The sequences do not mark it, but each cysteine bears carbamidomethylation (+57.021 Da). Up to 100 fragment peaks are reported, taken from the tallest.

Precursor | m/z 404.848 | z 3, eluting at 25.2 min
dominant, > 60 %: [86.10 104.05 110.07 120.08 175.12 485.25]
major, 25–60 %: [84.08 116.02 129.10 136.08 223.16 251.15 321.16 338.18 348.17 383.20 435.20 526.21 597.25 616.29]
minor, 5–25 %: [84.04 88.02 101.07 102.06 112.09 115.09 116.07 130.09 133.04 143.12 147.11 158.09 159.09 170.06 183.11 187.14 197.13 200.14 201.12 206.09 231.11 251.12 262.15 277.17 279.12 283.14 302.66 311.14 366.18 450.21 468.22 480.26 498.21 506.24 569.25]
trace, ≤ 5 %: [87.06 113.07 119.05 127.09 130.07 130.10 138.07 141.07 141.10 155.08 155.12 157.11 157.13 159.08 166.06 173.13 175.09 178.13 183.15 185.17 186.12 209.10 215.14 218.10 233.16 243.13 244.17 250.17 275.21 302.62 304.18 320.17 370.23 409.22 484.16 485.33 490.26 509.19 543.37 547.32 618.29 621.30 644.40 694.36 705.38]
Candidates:
#1 HIDCAMFYR: 0.99
Modifications: only the fixed ones
Formula: C53H77N15O14S2
Theoretical neutral mass: 1211.5216 Da
Bond coverage: 7 of 8
From protein: Aldo keto reductase family 1 member B4 (EmuJ_000156400, A0A087VZW9)
Protein positions: 72-80
Labelled peaks: imm L/I (86.10) | imm M (104.05) | imm H (110.07) | imm R-NH3 (112.09) | imm F (120.08) | imm C(cam) (133.04) | imm Y (136.08) | y1-H2O (157.11) | y1-NH3 (158.09) | y1 (175.12) | a2 (223.16) | y3++ (243.13) | internal-MF-CO (251.12) | b2 (251.15) | internal-MF (279.12) | internal-FY-CO (283.14) | internal-FY (311.14) | y2-H2O (320.17) | y2-NH3 (321.16) | y2 (338.18) | b3-H2O (348.17) | b3 (366.18) | y3-NH3 (468.22) | y3 (485.25) | a4 (498.21) | b4 (526.21) | a5 (569.25) | b5 (597.25) | y4 (616.29)

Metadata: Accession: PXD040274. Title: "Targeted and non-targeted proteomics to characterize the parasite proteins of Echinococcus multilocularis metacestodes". The sample comes from Echinococcus multilocularis. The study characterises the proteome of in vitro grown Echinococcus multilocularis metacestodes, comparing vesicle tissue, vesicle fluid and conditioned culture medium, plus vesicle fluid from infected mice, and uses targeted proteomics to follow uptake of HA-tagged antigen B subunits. Vesicle tissue lysed in 8 M urea, reduced, alkylated, short SDS-PAGE, lane cut into five slices, in-gel trypsin digestion; nanoLC C18 40-min gradient on Q Exactive, data-dependent top-10 label-free acquisition. Recorded for this sample: material: metacestode vesicle tissue; method: nanoLC C18, Q Exactive, data-dependent label-free. The peptides result from digestion with trypsin. The fragmentation method was HCD.